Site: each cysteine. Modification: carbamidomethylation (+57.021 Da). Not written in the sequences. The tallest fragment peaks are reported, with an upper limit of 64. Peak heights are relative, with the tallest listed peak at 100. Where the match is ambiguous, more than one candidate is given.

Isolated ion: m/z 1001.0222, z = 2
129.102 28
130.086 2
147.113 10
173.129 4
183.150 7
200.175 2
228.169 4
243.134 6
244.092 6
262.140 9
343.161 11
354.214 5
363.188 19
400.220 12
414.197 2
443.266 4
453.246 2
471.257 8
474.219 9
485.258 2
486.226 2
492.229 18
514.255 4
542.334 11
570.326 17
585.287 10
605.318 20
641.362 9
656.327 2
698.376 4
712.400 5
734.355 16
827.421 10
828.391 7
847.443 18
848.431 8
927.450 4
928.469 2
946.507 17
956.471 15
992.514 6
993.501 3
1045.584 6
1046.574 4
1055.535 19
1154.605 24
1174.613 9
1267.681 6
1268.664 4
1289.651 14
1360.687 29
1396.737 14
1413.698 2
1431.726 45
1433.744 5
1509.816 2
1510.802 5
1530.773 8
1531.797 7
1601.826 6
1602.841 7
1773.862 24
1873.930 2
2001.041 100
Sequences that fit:
1) KVGDAVAADEVVLEIETDK: 99%
PTMs: none; Molecular formula: C86H145N21O33; Matched intensity: 87%; Source protein: Dihydrolipoyllysine-residue succinyltransferase component of 2-oxoglutarate dehydrogenase complex, mitochondrial (LOC113492358, A0A7E5VBH2); Organism: Trichoplusia ni; Order taken from the database: K1-V2, G3-D4
Marked peaks: 147.113 (y1), 262.140 (y2), 363.188 (y3), 492.229 (y4), 605.318 (y5), 734.355 (y6), 847.443 (y7), 946.507 (y8), 1045.584 (y9), 1174.613 (y10), 1289.651 (y11), 1360.687 (y12), 1431.726 (y13), 1530.773 (y14), 1601.826 (y15), 1773.862 (y17), 228.169 (b2), 400.220 (b4), 471.257 (b5), 570.326 (b6), 641.362 (b7), 712.400 (b8), 827.421 (b9), 956.471 (b10), 1055.535 (b11), 1154.605 (b12), 1267.681 (b13), 1396.737 (b14), 1509.816 (b15), 129.102 (y1-H2O), 130.086 (y1-NH3), 474.219 (y4-H2O), 1413.698 (y13-H2O), 928.469 (y18-NH3 2+), 453.246 (b5-H2O), 200.175 (a2), 542.334 (a6), 992.514 (precursor-NH3 2+), 2001.041 (precursor), 243.134 (int(LE)), 244.092 (int(GDA)), 343.161 (int(VGDA)), 485.258 (int(LEIE)), 1602.841 (y15 isotope)

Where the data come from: The study covers Spodoptera frugiperda and Trichoplusia ni. Recorded for this sample: strain: High Five; material: cells; extract: tryptic peptides, high pH reversed-phase prefractionated; method: MaxQuant Andromeda peak list, HCD FTMS. enzyme=trypsin. Fragments with a clear isotope pattern were recalculated as singly charged ions.